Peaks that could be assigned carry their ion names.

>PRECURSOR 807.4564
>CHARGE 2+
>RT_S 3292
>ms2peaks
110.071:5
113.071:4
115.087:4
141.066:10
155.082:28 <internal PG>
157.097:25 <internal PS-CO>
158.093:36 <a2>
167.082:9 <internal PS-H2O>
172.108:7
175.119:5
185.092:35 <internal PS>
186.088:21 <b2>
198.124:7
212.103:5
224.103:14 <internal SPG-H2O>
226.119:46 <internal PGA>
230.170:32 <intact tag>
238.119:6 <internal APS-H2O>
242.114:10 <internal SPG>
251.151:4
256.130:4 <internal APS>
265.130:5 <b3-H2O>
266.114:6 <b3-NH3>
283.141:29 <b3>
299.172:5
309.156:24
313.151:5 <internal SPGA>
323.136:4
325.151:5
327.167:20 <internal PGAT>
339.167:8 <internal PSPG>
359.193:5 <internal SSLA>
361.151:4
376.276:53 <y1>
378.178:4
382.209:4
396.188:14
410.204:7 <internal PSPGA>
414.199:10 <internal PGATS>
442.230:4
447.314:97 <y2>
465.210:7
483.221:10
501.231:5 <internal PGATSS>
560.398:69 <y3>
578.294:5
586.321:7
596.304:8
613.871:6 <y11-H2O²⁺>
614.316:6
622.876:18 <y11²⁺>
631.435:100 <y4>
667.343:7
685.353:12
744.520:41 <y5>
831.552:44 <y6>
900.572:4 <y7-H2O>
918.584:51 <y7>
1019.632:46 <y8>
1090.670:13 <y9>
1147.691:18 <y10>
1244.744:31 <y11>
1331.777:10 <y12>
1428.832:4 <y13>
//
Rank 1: NAPSPGATSSLAIAK[+229.1629] (0.99)
PTMs: a TMT 6/10/11-plex tag on K15; Molecular formula: C67[13C]4H121N18[15N]O23; Error: -0.3 ppm; Matched intensity: 84%; Cleavages seen: 13 of 14; Protein match: L-2-hydroxyglutarate dehydrogenase, mitochondrial (L2HGDH, Q9VJ28); Order not shown by the fragments: N1-A2

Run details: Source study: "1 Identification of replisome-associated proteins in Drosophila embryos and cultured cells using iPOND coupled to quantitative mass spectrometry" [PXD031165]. The sample originates from Drosophila melanogaster. Experimental condition: extract: iPOND streptavidin pull-down of EdU-labelled nascent chromatin; multiplexed conditions: EdU pulse and thymidine chase replicates. Digestion: trypsin. Which fragmentation method? HCD.